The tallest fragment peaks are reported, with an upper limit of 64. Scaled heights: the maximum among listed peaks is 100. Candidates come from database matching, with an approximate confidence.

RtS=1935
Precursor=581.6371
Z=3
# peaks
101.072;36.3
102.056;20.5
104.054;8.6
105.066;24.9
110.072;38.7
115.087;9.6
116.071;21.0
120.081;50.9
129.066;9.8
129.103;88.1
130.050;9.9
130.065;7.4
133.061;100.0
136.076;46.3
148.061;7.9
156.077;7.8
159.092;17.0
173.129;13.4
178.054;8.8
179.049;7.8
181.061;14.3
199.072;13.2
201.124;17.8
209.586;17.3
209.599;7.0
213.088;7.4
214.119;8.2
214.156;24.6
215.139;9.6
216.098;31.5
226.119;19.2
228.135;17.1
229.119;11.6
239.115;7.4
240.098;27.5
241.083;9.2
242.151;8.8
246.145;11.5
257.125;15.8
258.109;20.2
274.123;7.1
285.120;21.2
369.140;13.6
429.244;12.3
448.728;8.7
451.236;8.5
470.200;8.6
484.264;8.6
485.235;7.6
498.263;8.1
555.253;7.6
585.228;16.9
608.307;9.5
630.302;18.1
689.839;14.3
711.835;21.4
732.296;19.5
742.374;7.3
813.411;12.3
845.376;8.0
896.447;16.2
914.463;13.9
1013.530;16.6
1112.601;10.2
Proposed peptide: KLEEQGGATVVQQELN, 0.90
Calculated mass: 1741.8846 Da
Residues the ladder does not order: K1-G7, Q12-E14
Peak labels:
133.061,y1
101.072,immonium Q
102.056,immonium E
228.135,y2-18
1013.530,b10
896.447,b9-18
914.463,b9
813.411,b8
229.119,y2-17
246.145,y2
1112.601,b11
448.728,b9-18^2+
498.263,b10-18^2+
485.235,y4-18
742.374,b7

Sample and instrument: The sample material stems from Macrostomum lignano. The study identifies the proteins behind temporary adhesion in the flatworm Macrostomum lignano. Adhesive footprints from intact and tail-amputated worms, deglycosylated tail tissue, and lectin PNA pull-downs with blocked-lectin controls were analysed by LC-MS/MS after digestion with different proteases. Sample details: strain: DV1; material: tail tissue; extract: deglycosylated. Digestion enzyme: Lys-N. Recorded with HCD fragmentation (instrument: Q Exactive).